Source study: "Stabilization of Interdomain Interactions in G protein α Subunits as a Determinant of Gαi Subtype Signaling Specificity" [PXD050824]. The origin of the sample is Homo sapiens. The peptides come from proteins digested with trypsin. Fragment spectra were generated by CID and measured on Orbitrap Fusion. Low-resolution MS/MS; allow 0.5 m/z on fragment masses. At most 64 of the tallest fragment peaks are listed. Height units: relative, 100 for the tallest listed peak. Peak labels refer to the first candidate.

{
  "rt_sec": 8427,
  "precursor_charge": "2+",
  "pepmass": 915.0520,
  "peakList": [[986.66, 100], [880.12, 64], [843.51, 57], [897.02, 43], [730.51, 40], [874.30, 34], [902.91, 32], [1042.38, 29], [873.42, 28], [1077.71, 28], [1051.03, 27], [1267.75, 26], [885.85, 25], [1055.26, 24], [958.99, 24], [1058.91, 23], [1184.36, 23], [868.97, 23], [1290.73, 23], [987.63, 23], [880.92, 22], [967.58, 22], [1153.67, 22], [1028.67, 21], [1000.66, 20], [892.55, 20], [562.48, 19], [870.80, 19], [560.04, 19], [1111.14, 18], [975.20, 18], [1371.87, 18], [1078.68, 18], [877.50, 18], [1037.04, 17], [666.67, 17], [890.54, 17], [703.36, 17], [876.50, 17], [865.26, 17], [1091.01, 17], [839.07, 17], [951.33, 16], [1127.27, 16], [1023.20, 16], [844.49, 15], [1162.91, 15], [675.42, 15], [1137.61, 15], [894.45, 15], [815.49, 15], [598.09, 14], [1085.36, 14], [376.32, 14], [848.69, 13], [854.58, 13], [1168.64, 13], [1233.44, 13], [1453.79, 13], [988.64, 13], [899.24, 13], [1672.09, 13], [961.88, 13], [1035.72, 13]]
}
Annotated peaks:
376.32  y1
562.48  y2
675.42  y3
986.66  y6
1371.87  y10
730.51  b5
843.51  b6
1267.75  b10
1453.79  b11
1137.61  b9-NH3
844.49  b6+i
987.63  y6+i
Top candidate: (tmt)-DIGTNLPTLLWK(tmt) (confidence 0.99)
PTMs: a TMT 6/10/11-plex tag on the N-terminus and a TMT 6/10/11-plex tag on K12; Precursor error: +1.7 ppm; Explained intensity: 25%; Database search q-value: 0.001; Protein: Threonylcarbamoyladenosine tRNA methylthiotransferase (CDKAL1, Q5VV42); Species: Homo sapiens; Residues whose order the peaks leave open: D1-I2, G3-N5, P7-L9